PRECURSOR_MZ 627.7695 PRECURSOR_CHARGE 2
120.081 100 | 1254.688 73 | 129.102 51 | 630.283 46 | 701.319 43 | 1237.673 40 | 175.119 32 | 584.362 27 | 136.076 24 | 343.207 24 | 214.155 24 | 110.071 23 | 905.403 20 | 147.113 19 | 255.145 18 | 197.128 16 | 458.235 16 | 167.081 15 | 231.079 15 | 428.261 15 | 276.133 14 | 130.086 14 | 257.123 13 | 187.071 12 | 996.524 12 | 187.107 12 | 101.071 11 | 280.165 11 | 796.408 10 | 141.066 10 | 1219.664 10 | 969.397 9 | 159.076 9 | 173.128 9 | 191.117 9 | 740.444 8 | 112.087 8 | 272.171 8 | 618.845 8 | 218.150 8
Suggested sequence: ADVSDEM[Oxidation]C[Carbamidomethyl]IAK (confidence 80%)
Neutral mass: 1253.524 Da
Peak assignments: y1-H2O = 129.102; y1-NH3 = 130.086; y1 = 147.113; a2 = 159.076; b2 = 187.071; y2 = 218.150; y8-CH4SO = 905.403; y8 = 969.397

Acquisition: This one is from Schistosoma mansoni. Experimental condition: material: male posterior third (back end); time: adult, 45 days after mouse infection; sex: male. Digest: trypsin.